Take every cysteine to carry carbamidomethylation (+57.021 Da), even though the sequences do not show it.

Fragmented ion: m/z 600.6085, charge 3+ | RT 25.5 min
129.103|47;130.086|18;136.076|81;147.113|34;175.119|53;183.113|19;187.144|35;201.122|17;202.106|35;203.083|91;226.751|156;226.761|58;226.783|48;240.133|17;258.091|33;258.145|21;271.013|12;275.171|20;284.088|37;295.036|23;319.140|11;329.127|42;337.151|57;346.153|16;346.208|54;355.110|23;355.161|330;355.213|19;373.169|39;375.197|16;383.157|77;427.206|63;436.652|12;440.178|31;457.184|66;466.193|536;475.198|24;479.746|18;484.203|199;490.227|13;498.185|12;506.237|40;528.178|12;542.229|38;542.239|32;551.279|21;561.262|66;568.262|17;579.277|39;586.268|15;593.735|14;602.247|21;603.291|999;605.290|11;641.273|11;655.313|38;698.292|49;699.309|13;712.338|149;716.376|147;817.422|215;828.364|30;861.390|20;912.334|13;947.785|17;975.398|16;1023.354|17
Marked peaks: {"y1": 175.119, "y3": 427.206, "y4": 542.229, "y5": 655.313, "y6": 712.338, "b4": 528.178, "b5": 641.273, "b6": 698.292, "b8": 975.398, "precursor-CH4SO+++": 579.277, "Y immonium": 136.076}
First choice: (+43.01)-M(+15.99)AHELGYNLGIDHDR - unlikely
Measured neutral mass: 1798.804 Da

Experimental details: Venoms from five sympatric pit viper species (Bothrocophias hyoprora, Bothrops taeniatus, Bothrops bilineatus smaragdinus, Bothrops brazili, Bothrops atrox) collected in the wild in the Amazon rainforest were compared. The aim was to see whether venom composition relates to arboreal versus terrestrial habitat or to species dispersal. Venom gland transcriptomes served as the database for shotgun proteomics of venoms pooled per species, each injected three times. The sample: material: venom (pooled per species); extract: in-solution tryptic digest (FASP); setting: wild-caught, Amazon rainforest. Proteins were cut into peptides with trypsin. Instrument for these spectra: Orbitrap Exploris 480.